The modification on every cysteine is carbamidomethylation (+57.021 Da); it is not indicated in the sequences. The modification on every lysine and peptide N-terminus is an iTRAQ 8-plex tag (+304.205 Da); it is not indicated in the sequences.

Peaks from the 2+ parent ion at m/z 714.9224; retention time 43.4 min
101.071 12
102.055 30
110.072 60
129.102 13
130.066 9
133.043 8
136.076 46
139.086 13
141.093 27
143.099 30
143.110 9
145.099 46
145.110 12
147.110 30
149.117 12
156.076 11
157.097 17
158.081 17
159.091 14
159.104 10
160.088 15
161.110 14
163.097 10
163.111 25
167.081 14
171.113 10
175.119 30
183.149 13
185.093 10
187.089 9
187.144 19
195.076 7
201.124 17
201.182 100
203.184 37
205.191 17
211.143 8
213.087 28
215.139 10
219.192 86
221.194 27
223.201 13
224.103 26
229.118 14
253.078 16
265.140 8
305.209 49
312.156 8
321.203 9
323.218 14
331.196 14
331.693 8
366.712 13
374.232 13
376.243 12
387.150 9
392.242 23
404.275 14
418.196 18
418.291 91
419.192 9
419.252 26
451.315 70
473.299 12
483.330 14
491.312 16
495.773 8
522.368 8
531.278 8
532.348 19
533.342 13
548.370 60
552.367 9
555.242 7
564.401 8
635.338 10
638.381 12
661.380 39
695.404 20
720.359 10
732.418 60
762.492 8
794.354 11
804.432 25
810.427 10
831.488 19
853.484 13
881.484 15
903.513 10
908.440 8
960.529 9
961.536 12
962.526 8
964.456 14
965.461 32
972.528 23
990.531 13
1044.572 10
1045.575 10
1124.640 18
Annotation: 451.315 is y1 +K | 548.370 is y2 +P | 392.242 is b1 +S | 491.312 is b2 +V | 638.381 is b3 +F | 695.404 is b4 +G | 881.484 is b5 +W | 473.299 is b2-H2O | 960.529 is b6-H2O | 853.484 is a5 | 159.091 is immonium W
Ranked matches:
1. SVFGWPK: 0.80
Measured neutral mass: 1427.830 Da

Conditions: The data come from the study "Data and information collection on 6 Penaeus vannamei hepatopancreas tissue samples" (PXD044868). Species sampled: Penaeus vannamei. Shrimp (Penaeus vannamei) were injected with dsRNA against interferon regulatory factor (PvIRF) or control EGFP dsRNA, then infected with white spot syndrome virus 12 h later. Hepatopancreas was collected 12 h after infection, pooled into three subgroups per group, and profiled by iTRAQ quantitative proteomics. Sample conditions: material: hepatopancreas; treatment: white spot syndrome virus infection; time: 12 h post infection. Enzyme used for proteolysis: trypsin. Source instrument: Q Exactive HF.